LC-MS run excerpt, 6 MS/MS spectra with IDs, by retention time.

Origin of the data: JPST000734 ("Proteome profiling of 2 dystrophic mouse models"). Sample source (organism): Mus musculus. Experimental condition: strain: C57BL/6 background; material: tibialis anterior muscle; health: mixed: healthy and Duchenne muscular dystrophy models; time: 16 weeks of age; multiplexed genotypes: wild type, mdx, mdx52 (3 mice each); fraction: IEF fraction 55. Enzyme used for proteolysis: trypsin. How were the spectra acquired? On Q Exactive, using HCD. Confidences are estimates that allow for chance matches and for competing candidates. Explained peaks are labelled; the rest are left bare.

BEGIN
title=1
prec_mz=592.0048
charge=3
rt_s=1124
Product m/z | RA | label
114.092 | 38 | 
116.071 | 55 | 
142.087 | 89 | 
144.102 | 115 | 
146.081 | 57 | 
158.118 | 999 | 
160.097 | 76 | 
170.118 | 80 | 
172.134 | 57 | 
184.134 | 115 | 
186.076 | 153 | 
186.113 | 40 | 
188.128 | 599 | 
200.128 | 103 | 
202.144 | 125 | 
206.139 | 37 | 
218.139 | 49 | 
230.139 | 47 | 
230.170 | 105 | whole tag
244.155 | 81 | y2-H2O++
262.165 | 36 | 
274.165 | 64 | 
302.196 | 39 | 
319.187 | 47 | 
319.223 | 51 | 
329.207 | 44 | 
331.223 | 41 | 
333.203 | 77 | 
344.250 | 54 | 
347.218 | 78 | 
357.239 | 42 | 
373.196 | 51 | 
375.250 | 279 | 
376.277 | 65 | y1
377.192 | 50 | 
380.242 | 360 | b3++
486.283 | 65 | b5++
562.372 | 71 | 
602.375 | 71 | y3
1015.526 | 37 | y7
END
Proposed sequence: [+229.1629]-K[+229.1629]GDPDSNPEK[+229.1629] (prob. 90%)
Matched intensity: 17% | Backbone bonds with an ion: 4 of 9

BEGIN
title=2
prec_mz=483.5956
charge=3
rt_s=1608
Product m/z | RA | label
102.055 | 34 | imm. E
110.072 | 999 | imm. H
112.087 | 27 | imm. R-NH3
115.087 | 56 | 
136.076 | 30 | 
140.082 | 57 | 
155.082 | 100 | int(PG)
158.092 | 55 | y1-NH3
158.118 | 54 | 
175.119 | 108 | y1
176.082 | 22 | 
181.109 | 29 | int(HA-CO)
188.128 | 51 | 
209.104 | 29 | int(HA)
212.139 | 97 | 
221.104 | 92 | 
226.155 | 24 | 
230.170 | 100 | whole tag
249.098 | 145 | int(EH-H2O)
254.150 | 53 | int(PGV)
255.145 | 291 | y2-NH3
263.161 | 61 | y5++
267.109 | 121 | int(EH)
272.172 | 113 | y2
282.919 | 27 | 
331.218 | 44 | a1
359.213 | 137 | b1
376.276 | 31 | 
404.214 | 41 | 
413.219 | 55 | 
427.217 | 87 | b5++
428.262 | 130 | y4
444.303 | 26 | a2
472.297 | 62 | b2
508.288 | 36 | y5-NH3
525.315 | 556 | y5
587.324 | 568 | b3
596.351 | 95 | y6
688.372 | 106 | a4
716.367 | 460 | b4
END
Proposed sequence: [+229.1629]-EIDEHAPGVPR (prob. 99%)
Matched intensity: 88% | Backbone bonds with an ion: 9 of 10 | Taxon: Mus musculus

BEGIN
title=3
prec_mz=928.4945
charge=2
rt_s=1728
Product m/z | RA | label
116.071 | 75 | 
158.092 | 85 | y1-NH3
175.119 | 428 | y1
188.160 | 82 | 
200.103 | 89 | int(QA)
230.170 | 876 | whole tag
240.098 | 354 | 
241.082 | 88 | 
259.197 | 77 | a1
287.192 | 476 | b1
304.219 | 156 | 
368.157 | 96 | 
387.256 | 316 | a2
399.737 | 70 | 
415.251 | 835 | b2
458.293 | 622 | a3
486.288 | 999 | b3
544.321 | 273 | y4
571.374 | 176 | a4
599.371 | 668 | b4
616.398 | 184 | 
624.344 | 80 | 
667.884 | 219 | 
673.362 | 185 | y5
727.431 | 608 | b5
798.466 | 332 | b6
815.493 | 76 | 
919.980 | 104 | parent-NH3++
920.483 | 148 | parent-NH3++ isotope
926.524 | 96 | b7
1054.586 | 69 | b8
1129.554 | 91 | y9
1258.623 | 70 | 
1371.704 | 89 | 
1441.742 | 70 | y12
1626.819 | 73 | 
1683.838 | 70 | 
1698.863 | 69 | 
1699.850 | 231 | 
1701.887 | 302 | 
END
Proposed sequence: [+229.1629]-GQALQAQQEEQQLR (prob. 99%)
Matched intensity: 76% | Backbone bonds with an ion: 11 of 13 | Taxon: Mus musculus

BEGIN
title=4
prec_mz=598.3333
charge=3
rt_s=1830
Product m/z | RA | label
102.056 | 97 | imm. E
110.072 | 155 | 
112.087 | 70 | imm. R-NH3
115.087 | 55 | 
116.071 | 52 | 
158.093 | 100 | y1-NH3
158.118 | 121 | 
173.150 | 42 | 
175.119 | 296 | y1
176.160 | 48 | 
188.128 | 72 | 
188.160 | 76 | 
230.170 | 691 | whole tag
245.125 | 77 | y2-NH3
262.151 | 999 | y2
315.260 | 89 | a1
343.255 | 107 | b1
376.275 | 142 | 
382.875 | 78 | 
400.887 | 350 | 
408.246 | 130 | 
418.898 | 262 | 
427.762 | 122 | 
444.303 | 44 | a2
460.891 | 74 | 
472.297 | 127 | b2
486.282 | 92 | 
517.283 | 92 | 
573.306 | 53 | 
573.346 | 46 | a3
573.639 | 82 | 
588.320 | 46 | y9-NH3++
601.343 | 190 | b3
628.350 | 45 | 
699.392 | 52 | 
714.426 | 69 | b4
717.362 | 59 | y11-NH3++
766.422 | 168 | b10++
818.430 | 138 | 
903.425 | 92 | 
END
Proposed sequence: [+229.1629]-LEELSSGNK[+229.1629]DSR (prob. 99%)
Matched intensity: 57% | Backbone bonds with an ion: 6 of 11 | Taxon: Mus musculus

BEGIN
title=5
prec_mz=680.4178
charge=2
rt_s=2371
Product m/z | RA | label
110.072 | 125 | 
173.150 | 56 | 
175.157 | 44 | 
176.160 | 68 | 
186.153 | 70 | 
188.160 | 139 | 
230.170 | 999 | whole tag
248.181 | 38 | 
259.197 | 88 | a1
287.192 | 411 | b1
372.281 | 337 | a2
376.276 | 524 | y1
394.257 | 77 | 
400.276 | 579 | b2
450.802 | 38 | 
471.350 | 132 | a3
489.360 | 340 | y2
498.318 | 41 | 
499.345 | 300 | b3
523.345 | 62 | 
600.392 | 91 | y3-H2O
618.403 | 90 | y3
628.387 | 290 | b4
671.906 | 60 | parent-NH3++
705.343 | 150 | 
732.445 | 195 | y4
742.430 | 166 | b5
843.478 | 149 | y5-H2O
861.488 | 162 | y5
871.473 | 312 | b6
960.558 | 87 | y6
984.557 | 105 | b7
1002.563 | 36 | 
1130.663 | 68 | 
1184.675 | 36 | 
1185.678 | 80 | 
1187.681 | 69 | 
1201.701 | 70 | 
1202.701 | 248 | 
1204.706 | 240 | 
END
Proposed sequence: [+229.1629]-GLVENELK[+229.1629] (prob. 99%)
Matched intensity: 76% | Backbone bonds with an ion: 7 of 7 | Taxon: Mus musculus

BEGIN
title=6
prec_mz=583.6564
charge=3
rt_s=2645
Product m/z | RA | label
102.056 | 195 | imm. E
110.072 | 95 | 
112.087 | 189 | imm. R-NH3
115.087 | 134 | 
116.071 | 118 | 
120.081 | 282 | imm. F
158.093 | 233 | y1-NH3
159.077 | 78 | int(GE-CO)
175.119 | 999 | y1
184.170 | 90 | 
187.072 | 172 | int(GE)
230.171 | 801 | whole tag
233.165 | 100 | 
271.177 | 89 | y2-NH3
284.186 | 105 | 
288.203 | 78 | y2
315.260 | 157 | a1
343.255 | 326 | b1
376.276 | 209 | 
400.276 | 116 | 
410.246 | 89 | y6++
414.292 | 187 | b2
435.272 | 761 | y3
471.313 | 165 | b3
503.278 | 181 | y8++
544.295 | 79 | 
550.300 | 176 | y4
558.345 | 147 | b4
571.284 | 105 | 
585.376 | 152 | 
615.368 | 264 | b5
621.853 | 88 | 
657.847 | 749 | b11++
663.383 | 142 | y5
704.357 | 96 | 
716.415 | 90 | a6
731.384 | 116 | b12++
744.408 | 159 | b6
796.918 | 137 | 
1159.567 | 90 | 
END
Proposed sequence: [+229.1629]-LAGSGEGERLDFLR (prob. 99%)
Matched intensity: 80% | Backbone bonds with an ion: 12 of 13 | Taxon: Mus musculus